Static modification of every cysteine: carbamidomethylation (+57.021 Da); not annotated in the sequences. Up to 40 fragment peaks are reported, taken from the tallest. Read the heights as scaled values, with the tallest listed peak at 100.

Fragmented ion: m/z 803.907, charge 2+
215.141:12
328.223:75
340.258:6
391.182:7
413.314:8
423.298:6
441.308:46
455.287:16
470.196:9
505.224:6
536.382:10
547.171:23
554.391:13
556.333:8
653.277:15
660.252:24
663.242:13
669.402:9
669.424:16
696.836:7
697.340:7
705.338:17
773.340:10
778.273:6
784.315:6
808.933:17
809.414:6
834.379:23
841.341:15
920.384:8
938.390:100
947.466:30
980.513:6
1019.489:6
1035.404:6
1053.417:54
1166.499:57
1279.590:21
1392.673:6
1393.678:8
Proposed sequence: TIIILDPGMFDDQ[+0.9840]K
Reliability: strong
Alternatives: none
Monoisotopic mass: 1605.7960 Da
Cleavages seen: 9 of 13
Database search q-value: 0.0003
Precursor neutral mass: 1605.799 Da
Residues whose order the peaks leave open: T1-I2, F10-D11, D12-K14
Annotated peaks: 391.182 -> y3, 653.277 -> y5, 784.315 -> y6, 841.341 -> y7, 938.390 -> y8, 1053.417 -> y9, 1166.499 -> y10, 1279.590 -> y11, 1392.673 -> y12, 696.836 -> y12(2+), 215.141 -> b2, 328.223 -> b3, 441.308 -> b4, 554.391 -> b5, 669.424 -> b6, 920.384 -> y8-H2O, 1035.404 -> y9-H2O, 423.298 -> b4-H2O, 536.382 -> b5-H2O, 413.314 -> a4, 340.258 -> III internal, 455.287 -> IILD internal, 663.242 -> PGMFDD internal, 697.340 -> y12(2+) iso1, 1393.678 -> y12 iso1

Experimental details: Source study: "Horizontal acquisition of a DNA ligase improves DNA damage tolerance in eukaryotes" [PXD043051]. The sample was prepared from Adineta vaga. Sample conditions: material: whole animal soluble protein extract. Proteolysis: trypsin. Analysis was carried out on timsTOF Pro.